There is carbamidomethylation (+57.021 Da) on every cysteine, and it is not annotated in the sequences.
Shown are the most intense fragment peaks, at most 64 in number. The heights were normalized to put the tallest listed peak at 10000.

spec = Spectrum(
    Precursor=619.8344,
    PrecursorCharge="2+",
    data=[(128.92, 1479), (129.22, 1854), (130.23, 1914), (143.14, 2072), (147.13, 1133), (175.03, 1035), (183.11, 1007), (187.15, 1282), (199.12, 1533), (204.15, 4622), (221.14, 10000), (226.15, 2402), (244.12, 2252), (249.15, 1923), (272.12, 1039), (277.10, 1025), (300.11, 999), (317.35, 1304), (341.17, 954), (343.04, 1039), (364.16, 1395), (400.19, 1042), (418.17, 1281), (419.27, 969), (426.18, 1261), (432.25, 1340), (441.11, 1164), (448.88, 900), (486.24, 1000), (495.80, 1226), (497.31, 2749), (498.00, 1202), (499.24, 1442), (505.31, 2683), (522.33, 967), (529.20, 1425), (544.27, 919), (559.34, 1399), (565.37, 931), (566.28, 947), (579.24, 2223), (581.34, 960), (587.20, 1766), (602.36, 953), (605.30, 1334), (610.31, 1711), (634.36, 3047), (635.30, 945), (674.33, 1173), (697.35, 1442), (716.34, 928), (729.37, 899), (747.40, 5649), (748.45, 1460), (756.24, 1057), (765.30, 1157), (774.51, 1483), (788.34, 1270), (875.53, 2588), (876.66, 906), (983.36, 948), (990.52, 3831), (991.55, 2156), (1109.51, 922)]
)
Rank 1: TFDKLESTLGK
Probability correct: 99%
Alternative assignments: none
Modifications: none
Monoisotopic mass: 1237.6554 Da
Precursor mass error: -0.9 ppm
Cleavages seen: 9 of 10
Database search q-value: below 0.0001
Protein: Hemolysin-type calcium-binding region (Tery_1450, Q115T4)
Location: 839-849
Marked peaks: y1 at 147.13, y2-NH3 at 187.15, y2 at 204.15, a2 at 221.14, b2 at 249.15, y3 at 317.35, b3 at 364.16, y4 at 418.17, y9²⁺ at 495.80, y5 at 505.31, b5 at 605.30, y6 at 634.36, y6+i at 635.30, b6-H2O at 716.34, y7-H2O at 729.37, y7 at 747.40, y7+i at 748.45, y8 at 875.53, y8+i at 876.66, y9 at 990.52, y9+i at 991.55

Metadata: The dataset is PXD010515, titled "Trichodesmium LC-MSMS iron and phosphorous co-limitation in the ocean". The sample was prepared from Trichodesmium erythraeum IMS101. Recorded for this sample: strain: IMS101. Cleaved with trypsin. Which instrument? Orbitrap Fusion. Expect fragment mass errors of up to 0.5 m/z.